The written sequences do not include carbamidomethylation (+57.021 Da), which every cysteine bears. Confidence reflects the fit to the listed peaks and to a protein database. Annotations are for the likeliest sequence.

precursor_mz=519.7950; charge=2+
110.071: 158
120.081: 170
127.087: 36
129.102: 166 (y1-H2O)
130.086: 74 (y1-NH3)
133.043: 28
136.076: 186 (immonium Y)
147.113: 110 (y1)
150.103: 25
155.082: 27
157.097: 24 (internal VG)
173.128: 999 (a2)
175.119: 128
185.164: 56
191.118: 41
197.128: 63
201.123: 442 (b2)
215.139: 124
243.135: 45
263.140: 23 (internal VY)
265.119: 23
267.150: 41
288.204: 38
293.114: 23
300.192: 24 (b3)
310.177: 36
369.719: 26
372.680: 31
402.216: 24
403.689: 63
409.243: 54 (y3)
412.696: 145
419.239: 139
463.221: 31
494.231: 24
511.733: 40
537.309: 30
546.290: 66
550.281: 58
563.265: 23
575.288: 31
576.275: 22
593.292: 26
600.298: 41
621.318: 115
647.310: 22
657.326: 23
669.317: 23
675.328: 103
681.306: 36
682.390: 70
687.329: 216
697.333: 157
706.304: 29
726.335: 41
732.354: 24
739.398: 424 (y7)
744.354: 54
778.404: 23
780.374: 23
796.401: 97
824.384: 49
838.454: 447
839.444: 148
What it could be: {"SLVGSSVYVK": "99%"}
PTMs: none; Calculated monoisotopic mass: 1037.5757 Da; Matched intensity: 41%; Cleavages seen: 4 of 9; Measured neutral mass: 1037.575 Da; Order not shown by the fragments: S1-L2, G4-V7, Y8-V9

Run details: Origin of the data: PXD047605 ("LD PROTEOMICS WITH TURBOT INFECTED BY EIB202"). Biological source: Scophthalmus maximus. Conditions of this sample: material: liver lipid droplets; time: 48 hours post-injection; treatment: PBS injection (control). Enzyme used for proteolysis: trypsin. Instrument used: Q Exactive HF. Fragmentation used: HCD.